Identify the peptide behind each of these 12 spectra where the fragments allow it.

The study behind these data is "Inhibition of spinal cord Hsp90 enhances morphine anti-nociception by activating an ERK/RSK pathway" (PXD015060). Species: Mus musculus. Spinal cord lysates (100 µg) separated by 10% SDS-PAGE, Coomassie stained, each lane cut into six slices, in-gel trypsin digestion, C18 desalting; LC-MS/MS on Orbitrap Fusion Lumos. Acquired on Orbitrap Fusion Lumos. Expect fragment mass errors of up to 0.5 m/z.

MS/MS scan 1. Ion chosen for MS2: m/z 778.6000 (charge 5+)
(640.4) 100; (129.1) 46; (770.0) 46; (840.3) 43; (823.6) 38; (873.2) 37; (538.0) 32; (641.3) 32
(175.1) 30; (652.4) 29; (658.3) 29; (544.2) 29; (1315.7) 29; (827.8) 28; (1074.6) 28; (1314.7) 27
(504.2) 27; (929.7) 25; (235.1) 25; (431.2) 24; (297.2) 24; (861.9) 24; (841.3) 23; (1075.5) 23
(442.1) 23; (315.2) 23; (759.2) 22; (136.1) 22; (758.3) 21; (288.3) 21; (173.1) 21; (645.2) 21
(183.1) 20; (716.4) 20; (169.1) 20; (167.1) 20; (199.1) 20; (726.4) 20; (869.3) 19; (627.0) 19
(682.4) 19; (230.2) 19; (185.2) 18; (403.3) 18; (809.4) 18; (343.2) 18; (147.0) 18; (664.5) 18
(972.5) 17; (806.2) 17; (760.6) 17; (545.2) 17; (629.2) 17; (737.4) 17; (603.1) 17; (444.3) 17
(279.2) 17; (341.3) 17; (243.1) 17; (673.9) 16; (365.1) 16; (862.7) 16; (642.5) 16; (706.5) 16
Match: unknown

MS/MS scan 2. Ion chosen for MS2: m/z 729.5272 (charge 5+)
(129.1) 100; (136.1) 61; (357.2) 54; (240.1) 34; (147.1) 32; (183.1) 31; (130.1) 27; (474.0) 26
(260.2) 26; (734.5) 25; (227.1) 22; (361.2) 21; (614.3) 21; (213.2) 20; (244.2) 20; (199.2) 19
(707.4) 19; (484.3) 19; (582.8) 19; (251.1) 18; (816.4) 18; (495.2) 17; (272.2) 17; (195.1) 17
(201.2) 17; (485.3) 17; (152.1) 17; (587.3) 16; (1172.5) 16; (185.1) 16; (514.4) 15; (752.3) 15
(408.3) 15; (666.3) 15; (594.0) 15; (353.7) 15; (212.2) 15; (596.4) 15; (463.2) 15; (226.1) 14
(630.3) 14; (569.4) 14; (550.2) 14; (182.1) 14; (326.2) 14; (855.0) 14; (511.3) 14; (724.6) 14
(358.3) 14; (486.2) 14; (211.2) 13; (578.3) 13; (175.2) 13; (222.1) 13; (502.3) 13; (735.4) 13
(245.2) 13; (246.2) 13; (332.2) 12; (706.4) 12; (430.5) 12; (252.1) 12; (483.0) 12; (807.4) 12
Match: no peptide assigned

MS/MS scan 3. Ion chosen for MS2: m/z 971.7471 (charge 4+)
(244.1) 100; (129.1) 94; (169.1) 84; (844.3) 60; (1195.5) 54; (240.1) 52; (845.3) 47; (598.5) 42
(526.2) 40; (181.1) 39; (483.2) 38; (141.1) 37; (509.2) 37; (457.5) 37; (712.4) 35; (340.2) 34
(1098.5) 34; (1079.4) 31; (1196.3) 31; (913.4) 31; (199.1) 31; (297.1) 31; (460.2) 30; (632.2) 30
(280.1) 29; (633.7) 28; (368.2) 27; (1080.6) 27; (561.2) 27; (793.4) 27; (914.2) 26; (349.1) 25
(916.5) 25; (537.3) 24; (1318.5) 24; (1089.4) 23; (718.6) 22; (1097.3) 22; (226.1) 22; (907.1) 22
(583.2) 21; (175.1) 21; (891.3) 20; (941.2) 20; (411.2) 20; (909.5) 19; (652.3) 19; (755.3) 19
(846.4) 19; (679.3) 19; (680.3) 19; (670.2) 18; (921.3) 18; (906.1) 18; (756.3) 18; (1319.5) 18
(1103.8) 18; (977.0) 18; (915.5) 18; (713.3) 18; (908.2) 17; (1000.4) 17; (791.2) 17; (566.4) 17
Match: no confident match

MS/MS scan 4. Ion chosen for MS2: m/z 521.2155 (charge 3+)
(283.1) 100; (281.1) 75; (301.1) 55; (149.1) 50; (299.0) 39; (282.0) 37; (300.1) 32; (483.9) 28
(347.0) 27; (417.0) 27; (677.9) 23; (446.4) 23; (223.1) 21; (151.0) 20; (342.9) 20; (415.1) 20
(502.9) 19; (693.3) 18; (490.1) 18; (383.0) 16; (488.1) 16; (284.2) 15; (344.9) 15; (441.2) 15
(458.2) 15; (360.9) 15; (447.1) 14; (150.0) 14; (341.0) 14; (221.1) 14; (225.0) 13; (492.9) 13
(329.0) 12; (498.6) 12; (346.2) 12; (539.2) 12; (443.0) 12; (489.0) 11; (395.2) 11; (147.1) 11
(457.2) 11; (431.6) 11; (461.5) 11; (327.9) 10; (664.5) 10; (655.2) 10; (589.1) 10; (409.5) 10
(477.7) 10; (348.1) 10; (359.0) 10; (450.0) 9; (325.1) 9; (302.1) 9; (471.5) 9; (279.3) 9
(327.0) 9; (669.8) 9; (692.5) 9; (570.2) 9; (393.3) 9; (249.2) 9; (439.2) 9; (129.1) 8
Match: unassigned

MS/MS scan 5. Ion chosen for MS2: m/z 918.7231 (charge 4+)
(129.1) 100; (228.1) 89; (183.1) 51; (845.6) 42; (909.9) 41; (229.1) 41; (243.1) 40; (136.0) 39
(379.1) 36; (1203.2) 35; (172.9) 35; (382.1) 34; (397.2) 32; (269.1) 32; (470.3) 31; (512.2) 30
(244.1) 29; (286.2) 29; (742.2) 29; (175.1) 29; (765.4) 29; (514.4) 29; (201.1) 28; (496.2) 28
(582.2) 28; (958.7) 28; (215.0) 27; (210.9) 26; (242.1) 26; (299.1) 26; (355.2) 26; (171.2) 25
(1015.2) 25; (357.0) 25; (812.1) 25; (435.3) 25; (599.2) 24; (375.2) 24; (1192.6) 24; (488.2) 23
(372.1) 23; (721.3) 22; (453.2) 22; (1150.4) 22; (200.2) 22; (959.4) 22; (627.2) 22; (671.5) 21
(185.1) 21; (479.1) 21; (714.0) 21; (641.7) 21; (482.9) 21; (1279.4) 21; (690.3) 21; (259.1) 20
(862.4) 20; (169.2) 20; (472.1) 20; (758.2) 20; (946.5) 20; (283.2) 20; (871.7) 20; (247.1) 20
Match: none found

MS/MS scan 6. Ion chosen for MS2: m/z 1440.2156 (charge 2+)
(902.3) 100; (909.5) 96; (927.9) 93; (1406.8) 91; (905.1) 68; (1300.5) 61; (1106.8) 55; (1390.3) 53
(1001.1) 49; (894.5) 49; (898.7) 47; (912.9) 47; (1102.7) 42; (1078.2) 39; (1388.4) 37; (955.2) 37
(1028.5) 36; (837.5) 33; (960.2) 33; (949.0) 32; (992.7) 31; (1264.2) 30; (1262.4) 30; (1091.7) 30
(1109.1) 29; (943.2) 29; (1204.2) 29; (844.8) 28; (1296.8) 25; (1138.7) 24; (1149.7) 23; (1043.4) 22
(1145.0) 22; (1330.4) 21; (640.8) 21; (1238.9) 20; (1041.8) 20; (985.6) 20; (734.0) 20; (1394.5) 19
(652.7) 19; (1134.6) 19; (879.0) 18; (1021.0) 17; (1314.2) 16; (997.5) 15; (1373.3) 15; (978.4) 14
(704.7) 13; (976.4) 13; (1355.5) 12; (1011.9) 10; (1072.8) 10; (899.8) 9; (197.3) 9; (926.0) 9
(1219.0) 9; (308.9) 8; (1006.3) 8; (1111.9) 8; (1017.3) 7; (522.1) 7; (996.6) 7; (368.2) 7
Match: no confident match

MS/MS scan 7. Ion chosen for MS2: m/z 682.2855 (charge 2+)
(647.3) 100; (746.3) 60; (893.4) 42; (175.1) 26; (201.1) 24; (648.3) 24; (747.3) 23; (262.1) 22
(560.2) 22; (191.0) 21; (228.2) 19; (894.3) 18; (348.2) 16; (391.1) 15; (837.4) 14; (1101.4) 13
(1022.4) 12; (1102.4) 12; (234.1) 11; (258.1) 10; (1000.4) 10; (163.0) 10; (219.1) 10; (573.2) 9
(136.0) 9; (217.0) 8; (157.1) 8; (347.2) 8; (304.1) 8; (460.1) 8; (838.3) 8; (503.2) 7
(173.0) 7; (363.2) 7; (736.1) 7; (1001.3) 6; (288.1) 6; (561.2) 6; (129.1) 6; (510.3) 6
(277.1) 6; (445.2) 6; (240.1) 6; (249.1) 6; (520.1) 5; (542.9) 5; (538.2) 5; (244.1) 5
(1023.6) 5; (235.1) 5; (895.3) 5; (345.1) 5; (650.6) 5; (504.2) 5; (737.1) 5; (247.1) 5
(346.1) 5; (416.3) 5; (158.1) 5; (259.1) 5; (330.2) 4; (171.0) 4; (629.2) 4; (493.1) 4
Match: S[Phospho]CAEFVSGSQLR
Match confidence: fairly confident
Other possibilities: SCAEFVS[Phospho]GSQLR (doubtful)
The site of the modification is ambiguous.
Molecular formula: C53H87N16O22PS
Cleavages seen: 9 of 11
Protein's organism: Mus musculus
Fragment annotation (first sequence):
y1	175.1
y2	288.1
y3	416.3
y4	503.2
y5	560.2
y6	647.3
y7	746.3
y8	893.4
y9	1022.4
y1-H2O	157.1
y6-H2O	629.2
b2-H3PO4	173.0
b3-H3PO4	244.1
b5-H3PO4	520.1
y5 M+1	561.2
y6 M+1	648.3
y7 M+1	747.3
y8 M+1	894.3

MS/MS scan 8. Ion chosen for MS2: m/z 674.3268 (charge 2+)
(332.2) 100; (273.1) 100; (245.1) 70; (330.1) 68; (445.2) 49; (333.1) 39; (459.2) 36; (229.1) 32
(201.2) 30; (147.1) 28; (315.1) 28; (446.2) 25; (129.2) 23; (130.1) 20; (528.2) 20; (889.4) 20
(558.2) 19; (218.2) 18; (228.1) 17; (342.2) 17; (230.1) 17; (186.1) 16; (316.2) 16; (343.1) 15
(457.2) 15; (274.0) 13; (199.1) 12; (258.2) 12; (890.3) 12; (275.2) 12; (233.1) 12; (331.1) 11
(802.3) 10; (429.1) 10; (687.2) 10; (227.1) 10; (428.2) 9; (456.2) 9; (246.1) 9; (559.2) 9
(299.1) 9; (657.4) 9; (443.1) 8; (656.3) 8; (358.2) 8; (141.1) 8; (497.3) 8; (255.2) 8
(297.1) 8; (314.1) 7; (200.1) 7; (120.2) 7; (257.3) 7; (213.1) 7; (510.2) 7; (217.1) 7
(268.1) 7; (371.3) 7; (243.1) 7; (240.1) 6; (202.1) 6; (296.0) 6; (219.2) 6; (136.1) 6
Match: no confident match

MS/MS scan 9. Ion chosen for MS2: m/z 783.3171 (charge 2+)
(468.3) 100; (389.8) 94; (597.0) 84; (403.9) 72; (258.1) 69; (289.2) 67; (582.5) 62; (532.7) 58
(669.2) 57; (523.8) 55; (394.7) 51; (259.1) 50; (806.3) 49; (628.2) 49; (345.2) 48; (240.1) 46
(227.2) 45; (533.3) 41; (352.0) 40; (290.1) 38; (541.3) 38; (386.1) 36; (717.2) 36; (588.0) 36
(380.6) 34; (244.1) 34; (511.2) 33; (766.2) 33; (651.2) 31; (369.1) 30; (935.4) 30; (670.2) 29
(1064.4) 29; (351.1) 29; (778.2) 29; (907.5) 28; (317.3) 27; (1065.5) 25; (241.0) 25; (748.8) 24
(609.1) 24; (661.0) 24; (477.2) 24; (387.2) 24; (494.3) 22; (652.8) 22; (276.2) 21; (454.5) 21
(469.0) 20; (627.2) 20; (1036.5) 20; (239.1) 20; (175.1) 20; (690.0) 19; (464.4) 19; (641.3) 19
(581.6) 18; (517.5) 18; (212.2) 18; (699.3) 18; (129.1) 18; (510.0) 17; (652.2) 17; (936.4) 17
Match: SRTPS[Phospho]ASHEEQQE
Match confidence: leaning
Other possibilities: SRTPSAS[Phospho]HEEQQE (doubtful); SRT[Phospho]PSASHEEQQE (doubtful)
The site of the modification is ambiguous.
Protein's organism: Mus musculus
Fragment annotation (first sequence):
y2	276.2
y4	533.3
b2	244.1
b3	345.2
b5	609.1
b2-NH3	227.2
b5-H3PO4	511.2
b7-H3PO4	669.2
b8-H3PO4	806.3
b8-H3PO4^2	403.9
b9-H3PO4	935.4
b9-H3PO4^2	468.3
b10-H3PO4	1064.4
b10-H3PO4^2	532.7
b11-H3PO4^2	597.0
b12-H3PO4^2	661.0
a3	317.3
b7-H3PO4 M+1	670.2
b9-H3PO4 M+1	936.4

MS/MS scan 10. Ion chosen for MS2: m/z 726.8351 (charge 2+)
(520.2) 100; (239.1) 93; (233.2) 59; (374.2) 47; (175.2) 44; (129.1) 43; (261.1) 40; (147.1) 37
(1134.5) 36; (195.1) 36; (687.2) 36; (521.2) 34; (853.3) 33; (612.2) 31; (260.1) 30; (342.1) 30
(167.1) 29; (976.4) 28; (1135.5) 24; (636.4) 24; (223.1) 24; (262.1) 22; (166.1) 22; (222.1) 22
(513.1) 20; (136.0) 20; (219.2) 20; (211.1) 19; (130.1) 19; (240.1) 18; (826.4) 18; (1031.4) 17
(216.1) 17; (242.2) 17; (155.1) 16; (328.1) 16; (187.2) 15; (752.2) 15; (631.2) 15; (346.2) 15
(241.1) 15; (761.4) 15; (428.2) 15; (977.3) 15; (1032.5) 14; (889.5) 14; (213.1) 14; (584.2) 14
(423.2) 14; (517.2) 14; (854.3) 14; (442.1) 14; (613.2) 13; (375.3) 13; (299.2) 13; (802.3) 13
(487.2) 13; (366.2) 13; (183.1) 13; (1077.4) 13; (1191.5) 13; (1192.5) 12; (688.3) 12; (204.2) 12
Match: T[Phospho]HCGNVLQPYLK
Match confidence: fairly confident
Molecular formula: C61H98N17O20PS
Cleavages seen: 8 of 11
Protein's organism: Mus musculus
Fragment annotation:
y1	147.1
y2	260.1
y3	423.2
y4	520.2
y6	761.4
y9	1031.4
y10	1134.5
y11^2	636.4
y1-H2O	129.1
y2-H2O	242.2
y5-NH3	631.2
imm Y	136.0
y4 M+1	521.2
y10 M+1	1135.5

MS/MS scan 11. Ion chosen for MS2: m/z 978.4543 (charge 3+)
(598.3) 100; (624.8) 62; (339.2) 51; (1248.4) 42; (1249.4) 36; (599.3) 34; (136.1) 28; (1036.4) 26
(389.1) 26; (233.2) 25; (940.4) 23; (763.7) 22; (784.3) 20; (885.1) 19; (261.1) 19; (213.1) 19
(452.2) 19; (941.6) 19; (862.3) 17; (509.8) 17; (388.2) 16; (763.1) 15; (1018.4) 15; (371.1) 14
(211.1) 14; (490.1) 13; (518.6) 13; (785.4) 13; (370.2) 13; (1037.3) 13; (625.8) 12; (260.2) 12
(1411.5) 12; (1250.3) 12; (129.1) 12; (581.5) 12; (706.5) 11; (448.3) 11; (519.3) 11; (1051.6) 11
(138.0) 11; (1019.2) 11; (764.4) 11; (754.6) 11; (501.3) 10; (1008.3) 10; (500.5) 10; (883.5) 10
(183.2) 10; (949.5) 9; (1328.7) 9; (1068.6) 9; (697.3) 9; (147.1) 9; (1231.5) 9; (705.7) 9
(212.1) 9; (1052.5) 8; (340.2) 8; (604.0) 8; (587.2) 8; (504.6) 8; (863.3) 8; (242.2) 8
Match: [Gln->pyro-Glu]-QQAHREESSPDYNPY[Phospho]QGVSVPLQLK
Match confidence: leaning
Other possibilities: [Gln->pyro-Glu]-QQAHREESSPDY[Phospho]NPYQGVSVPLQLK (doubtful)
The site of the modification is ambiguous.
Protein's organism: Mus musculus
Fragment annotation (first sequence):
y1	147.1
y2	260.2
y3	388.2
y4	501.3
y5	598.3
y7	784.3
y8	883.5
y9	940.4
y10	1068.6
y16^2	949.5
b4	448.3
b7	862.3
b9	1036.4
b9^2	518.6
b11	1248.4
b11^2	624.8
b12	1411.5
b12^2	706.5
b13^2	763.7
y1-H2O	129.1
y2-H2O	242.2
y3-H2O	370.2
y3-NH3	371.1
y10-NH3	1051.6
b5-NH3	587.2
b9-H2O	1018.4
b23-H2O^2	1328.7
a9	1008.3
y6 or b12-H2O^2	697.3
imm Y	136.1
y5 M+1	599.3
y7 M+1	785.4
b7 M+1	863.3
b9-H2O M+1	1019.2
b9 M+1	1037.3
y10-NH3 M+1	1052.5
b11 M+1	1249.4

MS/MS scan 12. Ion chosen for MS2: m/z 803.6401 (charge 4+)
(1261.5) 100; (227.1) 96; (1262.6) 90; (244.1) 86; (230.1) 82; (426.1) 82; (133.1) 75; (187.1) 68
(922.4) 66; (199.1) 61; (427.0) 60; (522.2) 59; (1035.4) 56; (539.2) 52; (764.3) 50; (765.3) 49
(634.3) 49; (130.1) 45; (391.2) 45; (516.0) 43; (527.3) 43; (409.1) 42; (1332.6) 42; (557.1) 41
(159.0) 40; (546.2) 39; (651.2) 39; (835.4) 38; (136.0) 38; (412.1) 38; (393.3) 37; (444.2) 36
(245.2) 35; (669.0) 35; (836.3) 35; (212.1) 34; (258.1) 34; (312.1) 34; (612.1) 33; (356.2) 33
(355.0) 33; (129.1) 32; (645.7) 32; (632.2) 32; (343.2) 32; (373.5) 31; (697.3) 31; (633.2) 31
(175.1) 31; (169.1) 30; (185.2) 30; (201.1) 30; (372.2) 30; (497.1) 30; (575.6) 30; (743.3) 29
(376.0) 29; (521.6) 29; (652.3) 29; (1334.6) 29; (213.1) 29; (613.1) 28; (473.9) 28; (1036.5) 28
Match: not identified